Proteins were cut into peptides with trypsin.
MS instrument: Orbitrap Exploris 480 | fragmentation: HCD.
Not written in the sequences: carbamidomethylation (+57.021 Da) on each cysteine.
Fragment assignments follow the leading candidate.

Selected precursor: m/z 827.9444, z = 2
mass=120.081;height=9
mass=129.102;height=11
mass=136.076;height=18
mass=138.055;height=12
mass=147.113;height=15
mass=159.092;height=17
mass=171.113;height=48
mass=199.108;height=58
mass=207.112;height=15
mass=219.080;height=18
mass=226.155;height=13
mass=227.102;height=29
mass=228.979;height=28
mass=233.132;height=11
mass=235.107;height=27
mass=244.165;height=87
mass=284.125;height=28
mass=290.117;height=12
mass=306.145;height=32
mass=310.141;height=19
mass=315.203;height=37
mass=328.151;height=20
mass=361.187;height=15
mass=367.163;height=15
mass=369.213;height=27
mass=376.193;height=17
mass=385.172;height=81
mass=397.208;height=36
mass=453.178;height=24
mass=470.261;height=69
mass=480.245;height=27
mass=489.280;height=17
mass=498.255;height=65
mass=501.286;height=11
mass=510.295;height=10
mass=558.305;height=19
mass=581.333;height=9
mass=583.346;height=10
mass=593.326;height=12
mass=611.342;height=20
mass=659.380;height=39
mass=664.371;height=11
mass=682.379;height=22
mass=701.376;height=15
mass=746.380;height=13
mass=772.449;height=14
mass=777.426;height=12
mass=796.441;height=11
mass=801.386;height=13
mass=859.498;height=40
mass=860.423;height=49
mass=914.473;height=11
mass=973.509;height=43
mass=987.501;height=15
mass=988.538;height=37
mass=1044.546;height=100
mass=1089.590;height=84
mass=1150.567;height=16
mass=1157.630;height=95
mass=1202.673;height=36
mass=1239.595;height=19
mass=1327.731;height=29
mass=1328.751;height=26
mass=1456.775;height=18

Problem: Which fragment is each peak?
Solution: 147.113 = y1 +K; 244.165 = y2 +P; 315.203 = y3 +A; 501.286 = y4 +W; 558.305 = y5 +G; 746.380 = y7 +ST; 860.423 = y8 +N; 973.509 = y9 +I; 1044.546 = y10 +A; 1157.630 = y11 +I; 1327.731 = y13 +GI; 664.371 = y13^2; 1456.775 = y14 +E; 777.426 = y15^2 +P; 199.108 = b2 +TP; 328.151 = b3 +E; 385.172 = b4 +G; 498.255 = b5 +I; 611.342 = b6 +I; 682.379 = b7 +A; 129.102 = y1-H2O; 226.155 = y2-H2O; 310.141 = b3-H2O; 367.163 = b4-H2O; 480.245 = b5-H2O; 593.326 = b6-H2O; 171.113 = a2; 470.261 = a5; 583.346 = a6; 227.102 = int(PE); 284.125 = int(PEG); 397.208 = int(PEGI); 510.295 = int(PEGII); 581.333 = int(PEGIIA); 159.092 = immonium W

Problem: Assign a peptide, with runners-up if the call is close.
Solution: TPEGIIAINSTGWAPK (99%)

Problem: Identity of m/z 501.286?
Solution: The peak at m/z 501.286 comes from y4, that is, the last 4 residues (WAPK), charge 1+.

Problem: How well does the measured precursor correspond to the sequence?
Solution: +1.0 ppm, based on a calculated m/z of 827.9436.

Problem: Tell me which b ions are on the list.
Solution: b2, b3, b4, b5, b6 and b7.

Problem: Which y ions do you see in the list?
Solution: y1, y2, y3, y4, y5, y7, y8, y9, y10, y11, y13, y14 and y15.